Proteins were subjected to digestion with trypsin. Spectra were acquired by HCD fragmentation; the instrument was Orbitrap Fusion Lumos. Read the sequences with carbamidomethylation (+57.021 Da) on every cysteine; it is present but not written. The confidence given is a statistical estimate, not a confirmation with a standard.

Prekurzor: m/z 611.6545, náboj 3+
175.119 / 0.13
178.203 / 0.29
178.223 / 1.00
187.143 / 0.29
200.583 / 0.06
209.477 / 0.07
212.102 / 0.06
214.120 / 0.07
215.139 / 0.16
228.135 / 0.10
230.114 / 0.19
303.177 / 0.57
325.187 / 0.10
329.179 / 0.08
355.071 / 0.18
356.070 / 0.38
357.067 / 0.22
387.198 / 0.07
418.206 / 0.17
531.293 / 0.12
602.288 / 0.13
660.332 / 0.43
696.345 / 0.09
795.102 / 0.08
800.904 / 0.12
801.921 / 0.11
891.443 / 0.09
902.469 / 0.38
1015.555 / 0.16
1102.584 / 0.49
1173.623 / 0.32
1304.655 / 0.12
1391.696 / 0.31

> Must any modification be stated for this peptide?
Modified: yes (a diglycine remnant of ubiquitin on K10).

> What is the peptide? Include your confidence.
ITQVSMASLK[GG]ELDQR (confident, 99%)

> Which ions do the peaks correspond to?
175.119 [y1], 187.143 [a2], 212.102 [int TQ-18], 215.139 [b2], 228.135 [int QV], 230.114 [int TQ], 303.177 [y2], 325.187 [b3-18], 329.179 [int TQV], 418.206 [y3], 531.293 [y4], 660.332 [b6], 696.345 [y11^2+], 800.904 [y13-18^2+], 902.469 [y6], 1015.555 [y7], 1102.584 [y8], 1173.623 [b10], 1304.655 [y10], 1391.696 [y11]

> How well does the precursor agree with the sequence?
The calculated m/z comes out at 611.6560, for an error of -2.5 ppm.

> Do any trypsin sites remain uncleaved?
No site was missed.

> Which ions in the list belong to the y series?
y1, y2, y3, y4, y6, y7, y8, y10 and y11.

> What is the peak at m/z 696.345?
The signal at m/z 696.345 corresponds to y11^2+, namely the last 11 residues (SMASLKELDQR), charge 2+.